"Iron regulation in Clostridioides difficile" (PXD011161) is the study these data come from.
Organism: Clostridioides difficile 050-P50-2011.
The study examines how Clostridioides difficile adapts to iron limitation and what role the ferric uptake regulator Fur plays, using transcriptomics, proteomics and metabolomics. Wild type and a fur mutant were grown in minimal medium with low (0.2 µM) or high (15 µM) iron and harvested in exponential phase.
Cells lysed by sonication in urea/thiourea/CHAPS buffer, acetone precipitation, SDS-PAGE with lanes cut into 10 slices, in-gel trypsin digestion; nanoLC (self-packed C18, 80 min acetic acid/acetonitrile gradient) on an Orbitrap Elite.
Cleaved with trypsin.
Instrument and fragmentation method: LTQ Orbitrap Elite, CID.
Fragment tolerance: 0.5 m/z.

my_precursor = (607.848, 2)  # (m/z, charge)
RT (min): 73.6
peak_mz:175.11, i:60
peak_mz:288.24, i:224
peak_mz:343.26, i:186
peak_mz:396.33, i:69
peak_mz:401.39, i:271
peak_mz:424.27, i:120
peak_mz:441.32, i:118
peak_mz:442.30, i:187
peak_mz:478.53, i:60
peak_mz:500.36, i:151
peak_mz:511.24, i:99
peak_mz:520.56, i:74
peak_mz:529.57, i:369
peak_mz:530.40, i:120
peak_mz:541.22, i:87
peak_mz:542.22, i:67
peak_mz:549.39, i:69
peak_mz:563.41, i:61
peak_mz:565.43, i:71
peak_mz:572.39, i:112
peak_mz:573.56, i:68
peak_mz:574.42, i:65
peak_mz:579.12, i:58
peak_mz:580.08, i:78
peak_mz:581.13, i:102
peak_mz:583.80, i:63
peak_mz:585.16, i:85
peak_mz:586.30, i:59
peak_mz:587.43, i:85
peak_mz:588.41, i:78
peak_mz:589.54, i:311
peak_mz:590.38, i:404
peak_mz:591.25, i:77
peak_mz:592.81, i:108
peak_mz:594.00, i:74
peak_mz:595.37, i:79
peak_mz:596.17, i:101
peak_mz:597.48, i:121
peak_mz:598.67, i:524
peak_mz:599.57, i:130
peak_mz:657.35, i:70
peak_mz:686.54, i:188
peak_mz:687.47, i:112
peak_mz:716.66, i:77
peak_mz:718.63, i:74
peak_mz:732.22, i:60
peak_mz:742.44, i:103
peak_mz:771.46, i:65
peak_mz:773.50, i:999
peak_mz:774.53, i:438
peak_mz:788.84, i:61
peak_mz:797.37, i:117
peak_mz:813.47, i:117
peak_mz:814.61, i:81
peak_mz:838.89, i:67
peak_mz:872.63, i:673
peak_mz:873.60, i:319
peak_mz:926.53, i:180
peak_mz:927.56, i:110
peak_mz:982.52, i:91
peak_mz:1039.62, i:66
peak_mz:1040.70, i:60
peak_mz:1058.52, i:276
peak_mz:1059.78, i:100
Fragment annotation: [(175.11, "y(1)"), (288.24, "y(2)"), (343.26, "b(4)"), (401.39, "y(3)"), (424.27, "b(5)-H2O"), (442.30, "b(5)"), (500.36, "y(4)"), (511.24, "b(6)-H2O"), (598.67, "parent-H2O++"), (686.54, "y(5)"), (773.50, "y(6)"), (774.53, "y(6) 13C"), (797.37, "b(8)-NH3"), (872.63, "y(7)"), (873.60, "y(7) 13C")]
Peptide: GVN(deam)AVSWVLIR
How sure: 0.95
Modified residues: deamidation on N3
Elemental formula: C56H91N15O15
Theoretical neutral mass: 1213.6819 Da
Explained intensity: 47%
Neutral mass: 1213.681 Da
Residues whose order the peaks leave open: G1-A4